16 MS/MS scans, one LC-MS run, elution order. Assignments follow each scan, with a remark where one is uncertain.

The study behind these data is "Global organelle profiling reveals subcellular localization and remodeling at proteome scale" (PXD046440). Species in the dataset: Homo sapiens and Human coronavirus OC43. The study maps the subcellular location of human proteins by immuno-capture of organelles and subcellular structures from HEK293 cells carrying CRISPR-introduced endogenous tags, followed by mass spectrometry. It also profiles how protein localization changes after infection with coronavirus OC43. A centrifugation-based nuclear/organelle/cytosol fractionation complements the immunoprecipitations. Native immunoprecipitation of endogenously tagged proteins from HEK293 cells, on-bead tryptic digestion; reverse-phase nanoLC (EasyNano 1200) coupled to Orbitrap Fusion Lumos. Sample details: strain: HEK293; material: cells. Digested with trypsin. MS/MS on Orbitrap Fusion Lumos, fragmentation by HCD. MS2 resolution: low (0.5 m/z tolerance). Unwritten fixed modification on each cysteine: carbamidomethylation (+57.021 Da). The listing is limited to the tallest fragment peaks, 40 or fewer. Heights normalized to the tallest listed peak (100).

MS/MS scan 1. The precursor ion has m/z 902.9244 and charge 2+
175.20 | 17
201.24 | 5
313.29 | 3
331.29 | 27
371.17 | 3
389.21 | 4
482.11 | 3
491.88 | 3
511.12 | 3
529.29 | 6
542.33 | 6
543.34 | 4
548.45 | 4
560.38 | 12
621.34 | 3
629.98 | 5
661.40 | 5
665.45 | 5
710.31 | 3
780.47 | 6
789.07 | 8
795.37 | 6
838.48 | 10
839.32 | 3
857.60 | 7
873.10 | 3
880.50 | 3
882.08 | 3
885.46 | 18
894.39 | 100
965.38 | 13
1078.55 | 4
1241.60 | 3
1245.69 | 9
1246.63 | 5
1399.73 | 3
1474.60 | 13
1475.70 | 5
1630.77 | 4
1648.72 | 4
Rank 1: EVCSAYLGLHDNDRR (high)
Monoisotopic mass: 1803.8322 Da
Bond coverage: 11 of 14
Assigned peaks:
175.20 | 17 y1
201.24 | 5 a2
313.29 | 3 y2-H2O
331.29 | 27 y2
371.17 | 3 b3-H2O
389.21 | 4 b3
482.11 | 3 ?
491.88 | 3 y8(2+)
511.12 | 3 ?
529.29 | 6 b5-H2O
542.33 | 6 y4-H2O
543.34 | 4 ?
548.45 | 4 y9(2+)
560.38 | 12 y4
621.34 | 3 ?
629.98 | 5 y10(2+)
661.40 | 5 ?
665.45 | 5 y11(2+)
710.31 | 3 b6
780.47 | 6 ?
789.07 | 8 y13(2+)
795.37 | 6 ?
838.48 | 10 y14(2+)
839.32 | 3 ?
857.60 | 7 ?
873.10 | 3 ?
880.50 | 3 b8
882.08 | 3 ?
885.46 | 18 ?
894.39 | 100 p-H2O(2+)
965.38 | 13 ?
1078.55 | 4 y9-NH3
1241.60 | 3 y10-NH3
1245.69 | 9 b11
1246.63 | 5 b11 M+1
1399.73 | 3 y12-NH3
1474.60 | 13 b13
1475.70 | 5 b13 M+1
1630.77 | 4 b14
1648.72 | 4 ?

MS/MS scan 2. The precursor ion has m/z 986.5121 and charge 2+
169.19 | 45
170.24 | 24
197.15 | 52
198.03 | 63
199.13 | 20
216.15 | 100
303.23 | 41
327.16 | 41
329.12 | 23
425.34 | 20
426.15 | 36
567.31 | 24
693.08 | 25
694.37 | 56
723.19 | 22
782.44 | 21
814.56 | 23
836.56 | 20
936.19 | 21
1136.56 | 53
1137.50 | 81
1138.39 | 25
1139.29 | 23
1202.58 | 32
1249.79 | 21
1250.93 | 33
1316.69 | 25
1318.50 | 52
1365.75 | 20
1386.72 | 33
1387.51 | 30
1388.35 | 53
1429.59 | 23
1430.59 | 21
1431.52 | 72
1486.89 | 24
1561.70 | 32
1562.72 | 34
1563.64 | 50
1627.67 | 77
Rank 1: unassigned

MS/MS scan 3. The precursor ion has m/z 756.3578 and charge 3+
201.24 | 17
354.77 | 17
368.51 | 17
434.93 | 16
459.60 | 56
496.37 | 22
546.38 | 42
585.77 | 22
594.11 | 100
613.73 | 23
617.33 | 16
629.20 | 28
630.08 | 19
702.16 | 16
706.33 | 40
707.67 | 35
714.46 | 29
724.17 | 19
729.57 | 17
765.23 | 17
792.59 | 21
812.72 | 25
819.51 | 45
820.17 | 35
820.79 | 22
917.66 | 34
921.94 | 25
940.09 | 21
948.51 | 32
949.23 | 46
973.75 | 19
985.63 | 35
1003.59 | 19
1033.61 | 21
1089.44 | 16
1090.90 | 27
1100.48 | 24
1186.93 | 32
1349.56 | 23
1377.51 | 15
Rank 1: SSQGSSSVSSDAPGNVLCALSQK via the M+1 peak (fairly high)
Monoisotopic mass: 2265.0543 Da
Bond coverage: 6 of 22
Protein: Zinc finger and BTB domain-containing protein 21 (ZBTB21, Q9ULJ3)
Assigned peaks:
201.24 | 17 ?
354.77 | 17 ?
368.51 | 17 ?
434.93 | 16 ?
459.60 | 56 ?
496.37 | 22 b11-H2O(2+)
546.38 | 42 y5
585.77 | 22 ?
594.11 | 100 y11(2+)
613.73 | 23 ?
617.33 | 16 ?
629.20 | 28 y12(2+)
630.08 | 19 ?
702.16 | 16 ?
706.33 | 40 y6
707.67 | 35 ?
714.46 | 29 ?
724.17 | 19 ?
729.57 | 17 ?
765.23 | 17 ?
792.59 | 21 ?
812.72 | 25 ?
819.51 | 45 y7
820.17 | 35 ?
820.79 | 22 ?
917.66 | 34 ?
921.94 | 25 ?
940.09 | 21 ?
948.51 | 32 ?
949.23 | 46 ?
973.75 | 19 y20-H2O(2+)
985.63 | 35 ?
1003.59 | 19 ?
1033.61 | 21 ?
1089.44 | 16 y10
1090.90 | 27 ?
1100.48 | 24 ?
1186.93 | 32 y11
1349.56 | 23 ?
1377.51 | 15 ?

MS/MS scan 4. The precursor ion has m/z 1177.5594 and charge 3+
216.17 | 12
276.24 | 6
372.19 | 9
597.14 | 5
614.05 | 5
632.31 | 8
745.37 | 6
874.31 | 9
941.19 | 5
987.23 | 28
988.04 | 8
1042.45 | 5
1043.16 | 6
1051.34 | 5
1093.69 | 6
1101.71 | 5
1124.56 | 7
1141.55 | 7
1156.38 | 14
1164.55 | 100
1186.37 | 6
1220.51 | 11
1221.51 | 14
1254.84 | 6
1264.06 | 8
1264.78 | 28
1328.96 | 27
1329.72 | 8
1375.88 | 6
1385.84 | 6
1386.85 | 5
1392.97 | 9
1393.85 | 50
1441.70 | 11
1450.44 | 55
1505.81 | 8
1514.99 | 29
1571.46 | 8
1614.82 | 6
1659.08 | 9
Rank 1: NTSSLELEESLPEQ[Deamidated]PETGRQEEELPRFPCK (low); NTSSLELEESLPEQPETGRQ[Deamidated]EEELPRFPCK (low)
Protein: Rab11 family-interacting protein 1 (RAB11FIP1, Q6WKZ4)
Assigned peaks, assuming the first:
216.17 | 12 b2
276.24 | 6 y4(2+)
372.19 | 9 b4-H2O
597.14 | 5 ?
614.05 | 5 ?
632.31 | 8 b6
745.37 | 6 b7
874.31 | 9 b8
941.19 | 5 ?
987.23 | 28 y16(2+)
988.04 | 8 ?
1042.45 | 5 ?
1043.16 | 6 ?
1051.34 | 5 y17(2+)
1093.69 | 6 ?
1101.71 | 5 ?
1124.56 | 7 ?
1141.55 | 7 ?
1156.38 | 14 y19-NH3(2+)
1164.55 | 100 y19(2+)
1186.37 | 6 ?
1220.51 | 11 ?
1221.51 | 14 y20(2+)
1254.84 | 6 ?
1264.06 | 8 ?
1264.78 | 28 y21(2+)
1328.96 | 27 y22(2+)
1329.72 | 8 ?
1375.88 | 6 ?
1385.84 | 6 ?
1386.85 | 5 ?
1392.97 | 9 ?
1393.85 | 50 y23(2+)
1441.70 | 11 ?
1450.44 | 55 y24(2+)
1505.81 | 8 y25-H2O(2+)
1514.99 | 29 y25(2+)
1571.46 | 8 y26(2+)
1614.82 | 6 y27(2+)
1659.08 | 9 ?

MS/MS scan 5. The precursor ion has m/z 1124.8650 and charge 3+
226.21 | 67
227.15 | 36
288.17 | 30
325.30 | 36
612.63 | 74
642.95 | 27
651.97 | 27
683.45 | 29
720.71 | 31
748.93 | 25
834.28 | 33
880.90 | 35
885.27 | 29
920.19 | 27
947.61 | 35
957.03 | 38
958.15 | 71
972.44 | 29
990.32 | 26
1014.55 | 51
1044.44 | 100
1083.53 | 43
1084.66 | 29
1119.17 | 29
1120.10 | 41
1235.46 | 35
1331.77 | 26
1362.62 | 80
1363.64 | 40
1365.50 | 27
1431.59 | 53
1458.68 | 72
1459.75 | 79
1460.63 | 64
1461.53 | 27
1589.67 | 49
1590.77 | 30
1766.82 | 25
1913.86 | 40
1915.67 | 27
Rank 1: ERNLVSWESQ[Deamidated]TQPQVQVQDEEITEDDLR (very low); ERNLVSWESQTQPQVQVQDEEITEDDLR via the M+1 peak (very low); ERNLVSWESQTQ[Deamidated]PQVQVQDEEITEDDLR (very low); ERNLVSWESQTQPQVQ[Deamidated]VQDEEITEDDLR (very low)
Assigned peaks, assuming the first:
226.21 | 67 ?
227.15 | 36 ?
288.17 | 30 y2
325.30 | 36 ?
612.63 | 74 ?
642.95 | 27 ?
651.97 | 27 ?
683.45 | 29 ?
720.71 | 31 ?
748.93 | 25 ?
834.28 | 33 ?
880.90 | 35 ?
885.27 | 29 b7
920.19 | 27 ?
947.61 | 35 b16-H2O(2+)
957.03 | 38 ?
958.15 | 71 ?
972.44 | 29 y8-H2O
990.32 | 26 y8
1014.55 | 51 b8
1044.44 | 100 ?
1083.53 | 43 b9-H2O
1084.66 | 29 b9-H2O M+1
1119.17 | 29 ?
1120.10 | 41 ?
1235.46 | 35 ?
1331.77 | 26 b11
1362.62 | 80 y11
1363.64 | 40 ?
1365.50 | 27 ?
1431.59 | 53 ?
1458.68 | 72 ?
1459.75 | 79 b12
1460.63 | 64 b12 M+1
1461.53 | 27 ?
1589.67 | 49 y13
1590.77 | 30 y13 M+1
1766.82 | 25 b15-NH3
1913.86 | 40 y16
1915.67 | 27 ?

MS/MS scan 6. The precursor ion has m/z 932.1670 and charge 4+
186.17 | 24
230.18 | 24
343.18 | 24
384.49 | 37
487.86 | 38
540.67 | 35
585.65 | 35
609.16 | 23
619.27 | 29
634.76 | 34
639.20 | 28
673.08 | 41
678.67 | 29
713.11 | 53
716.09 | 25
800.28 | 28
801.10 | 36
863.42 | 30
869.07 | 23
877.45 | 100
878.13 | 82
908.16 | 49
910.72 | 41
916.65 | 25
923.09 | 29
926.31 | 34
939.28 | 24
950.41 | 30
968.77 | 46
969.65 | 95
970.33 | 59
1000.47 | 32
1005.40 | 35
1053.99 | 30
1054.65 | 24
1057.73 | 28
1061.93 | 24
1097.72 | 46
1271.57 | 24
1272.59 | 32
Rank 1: none found

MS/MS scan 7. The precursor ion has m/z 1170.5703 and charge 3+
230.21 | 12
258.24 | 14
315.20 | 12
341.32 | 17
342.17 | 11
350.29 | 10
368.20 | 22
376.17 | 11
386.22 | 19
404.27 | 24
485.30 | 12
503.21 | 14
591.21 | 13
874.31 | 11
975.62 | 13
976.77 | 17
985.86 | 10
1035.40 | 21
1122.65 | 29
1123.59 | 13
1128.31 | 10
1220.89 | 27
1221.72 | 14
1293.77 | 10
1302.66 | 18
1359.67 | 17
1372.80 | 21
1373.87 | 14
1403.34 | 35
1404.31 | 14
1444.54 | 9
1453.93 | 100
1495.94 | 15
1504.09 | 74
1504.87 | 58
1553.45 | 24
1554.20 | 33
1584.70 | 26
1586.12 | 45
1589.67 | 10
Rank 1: SSTGAVTTSNYANWVQ[Deamidated]EKPDHLFTGLIGGTSNR (low); SSTGAVTTSNYAN[Deamidated]WVQEKPDHLFTGLIGGTSNR (very low)
Positional isomers that this scan does not fully resolve.
Assigned peaks, assuming the first:
230.21 | 12 ?
258.24 | 14 b3-H2O
315.20 | 12 b4-H2O
341.32 | 17 ?
342.17 | 11 ?
350.29 | 10 ?
368.20 | 22 ?
376.17 | 11 y3
386.22 | 19 b5-H2O
404.27 | 24 b5
485.30 | 12 b6-H2O
503.21 | 14 b6
591.21 | 13 y6
874.31 | 11 ?
975.62 | 13 y10
976.77 | 17 ?
985.86 | 10 y18(2+)
1035.40 | 21 y19(2+)
1122.65 | 29 y11
1123.59 | 13 y11 M+1
1128.31 | 10 ?
1220.89 | 27 ?
1221.72 | 14 ?
1293.77 | 10 y23-H2O(2+)
1302.66 | 18 y23(2+)
1359.67 | 17 y24(2+)
1372.80 | 21 y13
1373.87 | 14 y13 M+1
1403.34 | 35 y25(2+)
1404.31 | 14 ?
1444.54 | 9 ?
1453.93 | 100 y26(2+)
1495.94 | 15 ?
1504.09 | 74 y27(2+)
1504.87 | 58 ?
1553.45 | 24 ?
1554.20 | 33 y28(2+)
1584.70 | 26 ?
1586.12 | 45 ?
1589.67 | 10 y29(2+)

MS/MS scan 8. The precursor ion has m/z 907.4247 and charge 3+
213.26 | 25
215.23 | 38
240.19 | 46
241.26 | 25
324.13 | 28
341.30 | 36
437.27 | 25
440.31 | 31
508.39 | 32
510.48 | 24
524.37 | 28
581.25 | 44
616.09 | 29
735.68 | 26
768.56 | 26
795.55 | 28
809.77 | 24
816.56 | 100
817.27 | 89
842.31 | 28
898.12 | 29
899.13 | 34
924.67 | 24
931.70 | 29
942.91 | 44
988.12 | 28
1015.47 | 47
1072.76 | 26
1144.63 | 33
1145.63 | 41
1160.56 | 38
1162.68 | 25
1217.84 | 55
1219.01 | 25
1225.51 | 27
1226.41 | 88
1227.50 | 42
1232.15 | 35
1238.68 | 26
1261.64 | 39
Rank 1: no peptide assigned

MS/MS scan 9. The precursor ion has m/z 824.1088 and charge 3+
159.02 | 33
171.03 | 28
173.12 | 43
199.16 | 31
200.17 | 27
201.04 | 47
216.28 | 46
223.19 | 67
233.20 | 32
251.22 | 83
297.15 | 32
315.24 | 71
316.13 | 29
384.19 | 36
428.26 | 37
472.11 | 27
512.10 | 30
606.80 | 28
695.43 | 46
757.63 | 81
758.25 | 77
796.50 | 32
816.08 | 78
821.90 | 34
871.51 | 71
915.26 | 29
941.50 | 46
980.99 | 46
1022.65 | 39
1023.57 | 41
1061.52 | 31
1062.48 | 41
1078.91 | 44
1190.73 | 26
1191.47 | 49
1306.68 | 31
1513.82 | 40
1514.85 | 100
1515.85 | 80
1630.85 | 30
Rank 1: NTVLLTWKPPEPAPETPFIYR via the M+1 peak (very low)
Assigned peaks:
159.02 | 33 Imm-W
171.03 | 28 ?
173.12 | 43 ?
199.16 | 31 b2-NH3
200.17 | 27 ?
201.04 | 47 ?
216.28 | 46 b2
223.19 | 67 ?
233.20 | 32 ?
251.22 | 83 ?
297.15 | 32 ?
315.24 | 71 b3
316.13 | 29 ?
384.19 | 36 ?
428.26 | 37 b4
472.11 | 27 ?
512.10 | 30 y8(2+)
606.80 | 28 ?
695.43 | 46 y5
757.63 | 81 y13(2+)
758.25 | 77 ?
796.50 | 32 y6
816.08 | 78 ?
821.90 | 34 y14(2+)
871.51 | 71 ?
915.26 | 29 ?
941.50 | 46 ?
980.99 | 46 ?
1022.65 | 39 y8
1023.57 | 41 ?
1061.52 | 31 ?
1062.48 | 41 ?
1078.91 | 44 ?
1190.73 | 26 y10
1191.47 | 49 ?
1306.68 | 31 ?
1513.82 | 40 y13
1514.85 | 100 ?
1515.85 | 80 ?
1630.85 | 30 ?

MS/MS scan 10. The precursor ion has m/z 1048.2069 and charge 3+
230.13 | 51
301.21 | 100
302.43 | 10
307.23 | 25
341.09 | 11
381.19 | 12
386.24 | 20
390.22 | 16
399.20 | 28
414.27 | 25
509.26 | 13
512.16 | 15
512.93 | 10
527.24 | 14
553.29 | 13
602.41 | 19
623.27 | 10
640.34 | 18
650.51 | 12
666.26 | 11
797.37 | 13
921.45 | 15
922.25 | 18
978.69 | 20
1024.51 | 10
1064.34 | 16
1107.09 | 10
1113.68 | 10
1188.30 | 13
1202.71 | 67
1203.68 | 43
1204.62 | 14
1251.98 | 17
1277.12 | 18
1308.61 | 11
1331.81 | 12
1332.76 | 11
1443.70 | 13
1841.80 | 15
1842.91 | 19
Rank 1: TQAILLEM[Oxidation]VGDLPDADIKPPEN[Deamidated]VLFVCK (fairly high)
Monoisotopic mass: 3141.5978 Da
Bond coverage: 12 of 27
Protein: Peptidyl-prolyl cis-trans isomerase-like 4 (PPIL4, Q8WUA2)
Assigned peaks:
230.13 | 51 b2
301.21 | 100 b3
302.43 | 10 ?
307.23 | 25 y2
341.09 | 11 ?
381.19 | 12 ?
386.24 | 20 a4
390.22 | 16 ?
399.20 | 28 ?
414.27 | 25 b4
509.26 | 13 b5-H2O
512.16 | 15 ?
512.93 | 10 ?
527.24 | 14 b5
553.29 | 13 y4
602.41 | 19 y10(2+)
623.27 | 10 ?
640.34 | 18 b6
650.51 | 12 ?
666.26 | 11 y5 or y11(2+)
797.37 | 13 ?
921.45 | 15 ?
922.25 | 18 y16(2+)
978.69 | 20 y17(2+)
1024.51 | 10 ?
1064.34 | 16 y19(2+)
1107.09 | 10 ?
1113.68 | 10 ?
1188.30 | 13 ?
1202.71 | 67 ?
1203.68 | 43 ?
1204.62 | 14 ?
1251.98 | 17 y22(2+)
1277.12 | 18 ?
1308.61 | 11 y23(2+)
1331.81 | 12 y11
1332.76 | 11 y11 M+1
1443.70 | 13 ?
1841.80 | 15 ?
1842.91 | 19 ?

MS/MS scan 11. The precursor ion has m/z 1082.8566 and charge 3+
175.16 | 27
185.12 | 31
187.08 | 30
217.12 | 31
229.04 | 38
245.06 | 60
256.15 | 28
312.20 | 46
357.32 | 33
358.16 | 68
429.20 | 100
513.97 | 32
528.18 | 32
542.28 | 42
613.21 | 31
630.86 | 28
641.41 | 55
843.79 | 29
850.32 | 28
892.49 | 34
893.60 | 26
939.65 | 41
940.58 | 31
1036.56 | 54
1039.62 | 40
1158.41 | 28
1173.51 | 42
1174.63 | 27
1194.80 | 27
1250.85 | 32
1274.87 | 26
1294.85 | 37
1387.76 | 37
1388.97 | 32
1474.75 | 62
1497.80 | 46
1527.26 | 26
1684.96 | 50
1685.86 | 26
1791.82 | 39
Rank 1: DEIALVLFGTDGTDNPLSGGDQYQNITVHR via the M+1 peak (medium); DEIALVLFGTDGTDN[Deamidated]PLSGGDQYQNITVHR (very low)
Assigned peaks, assuming the first:
175.16 | 27 y1
185.12 | 31 ?
187.08 | 30 ?
217.12 | 31 a2
229.04 | 38 ?
245.06 | 60 b2
256.15 | 28 ?
312.20 | 46 y2
357.32 | 33 ?
358.16 | 68 b3
429.20 | 100 b4
513.97 | 32 ?
528.18 | 32 ?
542.28 | 42 b5
613.21 | 31 ?
630.86 | 28 ?
641.41 | 55 b6
843.79 | 29 ?
850.32 | 28 ?
892.49 | 34 ?
893.60 | 26 ?
939.65 | 41 ?
940.58 | 31 ?
1036.56 | 54 y19(2+)
1039.62 | 40 ?
1158.41 | 28 ?
1173.51 | 42 y22(2+)
1174.63 | 27 ?
1194.80 | 27 ?
1250.85 | 32 ?
1274.87 | 26 ?
1294.85 | 37 ?
1387.76 | 37 y12
1388.97 | 32 ?
1474.75 | 62 y13
1497.80 | 46 ?
1527.26 | 26 b29-H2O(2+)
1684.96 | 50 y15
1685.86 | 26 y15 M+1
1791.82 | 39 ?

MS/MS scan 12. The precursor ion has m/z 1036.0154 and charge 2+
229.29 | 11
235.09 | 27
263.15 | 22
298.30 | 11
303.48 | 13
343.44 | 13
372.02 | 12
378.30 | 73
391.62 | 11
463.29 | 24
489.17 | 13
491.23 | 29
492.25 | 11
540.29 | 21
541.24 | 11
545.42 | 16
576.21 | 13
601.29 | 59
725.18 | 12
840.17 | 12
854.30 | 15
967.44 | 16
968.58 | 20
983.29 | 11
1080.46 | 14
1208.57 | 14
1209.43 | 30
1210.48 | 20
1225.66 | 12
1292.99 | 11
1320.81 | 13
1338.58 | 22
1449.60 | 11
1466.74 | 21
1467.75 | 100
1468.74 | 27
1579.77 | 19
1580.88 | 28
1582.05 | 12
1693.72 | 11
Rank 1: YVDLIEEQ[Deamidated]LNEALTTYR (medium)
Assigned peaks:
229.29 | 11 ?
235.09 | 27 a2
263.15 | 22 b2
298.30 | 11 ?
303.48 | 13 ?
343.44 | 13 ?
372.02 | 12 ?
378.30 | 73 b3
391.62 | 11 ?
463.29 | 24 a4
489.17 | 13 ?
491.23 | 29 b4
492.25 | 11 b4 M+1
540.29 | 21 y4
541.24 | 11 ?
545.42 | 16 ?
576.21 | 13 a5
601.29 | 59 ?
725.18 | 12 ?
840.17 | 12 ?
854.30 | 15 ?
967.44 | 16 y8
968.58 | 20 ?
983.29 | 11 ?
1080.46 | 14 y9
1208.57 | 14 ?
1209.43 | 30 y10
1210.48 | 20 y10 M+1
1225.66 | 12 ?
1292.99 | 11 ?
1320.81 | 13 ?
1338.58 | 22 y11
1449.60 | 11 y12-H2O
1466.74 | 21 ?
1467.75 | 100 y12
1468.74 | 27 y12 M+1
1579.77 | 19 ?
1580.88 | 28 y13
1582.05 | 12 y13 M+1
1693.72 | 11 y14

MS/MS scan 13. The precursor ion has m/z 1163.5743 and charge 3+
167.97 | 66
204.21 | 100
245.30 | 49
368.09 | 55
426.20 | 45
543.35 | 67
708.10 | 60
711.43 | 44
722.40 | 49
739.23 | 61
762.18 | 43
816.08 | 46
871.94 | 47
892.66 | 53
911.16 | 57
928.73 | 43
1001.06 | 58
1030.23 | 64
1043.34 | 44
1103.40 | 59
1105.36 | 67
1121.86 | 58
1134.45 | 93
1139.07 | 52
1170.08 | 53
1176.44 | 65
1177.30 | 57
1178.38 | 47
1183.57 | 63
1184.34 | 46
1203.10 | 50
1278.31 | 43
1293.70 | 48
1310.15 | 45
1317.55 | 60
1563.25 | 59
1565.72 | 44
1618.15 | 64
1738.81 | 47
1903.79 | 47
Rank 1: unidentified

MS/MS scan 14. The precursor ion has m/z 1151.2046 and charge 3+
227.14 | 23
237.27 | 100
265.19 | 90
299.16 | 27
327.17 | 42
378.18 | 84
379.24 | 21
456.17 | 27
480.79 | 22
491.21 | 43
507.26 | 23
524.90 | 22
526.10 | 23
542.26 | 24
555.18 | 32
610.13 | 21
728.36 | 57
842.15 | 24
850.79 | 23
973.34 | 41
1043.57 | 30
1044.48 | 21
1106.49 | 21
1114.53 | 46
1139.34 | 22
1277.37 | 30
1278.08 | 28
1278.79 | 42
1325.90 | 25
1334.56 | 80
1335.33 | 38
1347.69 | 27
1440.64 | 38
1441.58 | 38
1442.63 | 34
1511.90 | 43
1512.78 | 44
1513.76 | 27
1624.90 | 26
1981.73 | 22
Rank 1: TYLLFFPNDEVMN[Deamidated]QNLAYYAAMLGEEHTR (very low); TYLLFFPNDEVMNQ[Deamidated]NLAYYAAMLGEEHTR (very low); TYLLFFPNDEVMNQN[Deamidated]LAYYAAMLGEEHTR (very low); TYLLFFPN[Deamidated]DEVMNQNLAYYAAMLGEEHTR (very low)
Positional isomers that this scan does not fully resolve.
Protein: Prolyl 3-hydroxylase 1 (P3H1, Q32P28)
Assigned peaks, assuming the first:
227.14 | 23 ?
237.27 | 100 a2
265.19 | 90 b2
299.16 | 27 ?
327.17 | 42 ?
378.18 | 84 b3
379.24 | 21 b3 M+1
456.17 | 27 ?
480.79 | 22 ?
491.21 | 43 b4
507.26 | 23 ?
524.90 | 22 ?
526.10 | 23 ?
542.26 | 24 y4
555.18 | 32 ?
610.13 | 21 ?
728.36 | 57 y6
842.15 | 24 ?
850.79 | 23 ?
973.34 | 41 ?
1043.57 | 30 y9
1044.48 | 21 y9 M+1
1106.49 | 21 y19(2+)
1114.53 | 46 y10
1139.34 | 22 ?
1277.37 | 30 y11 or y22-NH3(2+)
1278.08 | 28 ?
1278.79 | 42 ?
1325.90 | 25 ?
1334.56 | 80 y23(2+)
1335.33 | 38 ?
1347.69 | 27 ?
1440.64 | 38 y12
1441.58 | 38 y12 M+1
1442.63 | 34 ?
1511.90 | 43 y13
1512.78 | 44 y13 M+1
1513.76 | 27 ?
1624.90 | 26 y14
1981.73 | 22 y17

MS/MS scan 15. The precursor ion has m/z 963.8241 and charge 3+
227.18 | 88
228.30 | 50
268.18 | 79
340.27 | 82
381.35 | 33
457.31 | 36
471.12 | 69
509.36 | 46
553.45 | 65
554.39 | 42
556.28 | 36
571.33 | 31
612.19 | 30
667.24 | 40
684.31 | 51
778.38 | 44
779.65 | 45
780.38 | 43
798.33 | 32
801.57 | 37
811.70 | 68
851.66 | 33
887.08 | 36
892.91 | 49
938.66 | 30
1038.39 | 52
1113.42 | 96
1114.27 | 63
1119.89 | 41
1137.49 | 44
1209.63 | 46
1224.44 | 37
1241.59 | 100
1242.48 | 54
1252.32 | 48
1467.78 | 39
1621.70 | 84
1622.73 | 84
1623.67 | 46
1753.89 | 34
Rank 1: ETLNLLLPEIMPGLIQGYDNSESSVR via the M+1 peak (medium); ETLNLLLPEIMPGLIQ[Deamidated]GYDNSESSVR (very low)
Deamidation and a 13C precursor both add about 1 Da.
Assigned peaks, assuming the first:
227.18 | 88 ?
228.30 | 50 ?
268.18 | 79 ?
340.27 | 82 ?
381.35 | 33 ?
457.31 | 36 ?
471.12 | 69 ?
509.36 | 46 ?
553.45 | 65 ?
554.39 | 42 ?
556.28 | 36 ?
571.33 | 31 b5
612.19 | 30 y11-H2O(2+)
667.24 | 40 ?
684.31 | 51 b6
778.38 | 44 y7
779.65 | 45 ?
780.38 | 43 b7-NH3
798.33 | 32 ?
801.57 | 37 ?
811.70 | 68 y15(2+)
851.66 | 33 ?
887.08 | 36 ?
892.91 | 49 ?
938.66 | 30 ?
1038.39 | 52 ?
1113.42 | 96 y10
1114.27 | 63 y10 M+1
1119.89 | 41 ?
1137.49 | 44 ?
1209.63 | 46 ?
1224.44 | 37 ?
1241.59 | 100 y11
1242.48 | 54 y11 M+1
1252.32 | 48 ?
1467.78 | 39 y13
1621.70 | 84 y15
1622.73 | 84 y15 M+1
1623.67 | 46 ?
1753.89 | 34 ?

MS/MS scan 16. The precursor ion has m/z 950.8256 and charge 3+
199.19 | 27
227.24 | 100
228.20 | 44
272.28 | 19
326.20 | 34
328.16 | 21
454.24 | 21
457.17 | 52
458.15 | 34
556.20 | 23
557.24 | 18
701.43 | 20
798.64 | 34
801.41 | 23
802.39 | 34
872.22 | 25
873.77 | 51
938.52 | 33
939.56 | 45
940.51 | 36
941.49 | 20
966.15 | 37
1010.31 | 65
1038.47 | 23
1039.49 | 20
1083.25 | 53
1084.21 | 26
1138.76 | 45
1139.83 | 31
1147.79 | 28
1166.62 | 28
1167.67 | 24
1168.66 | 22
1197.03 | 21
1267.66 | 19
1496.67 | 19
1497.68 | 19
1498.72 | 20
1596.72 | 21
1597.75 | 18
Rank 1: no confident match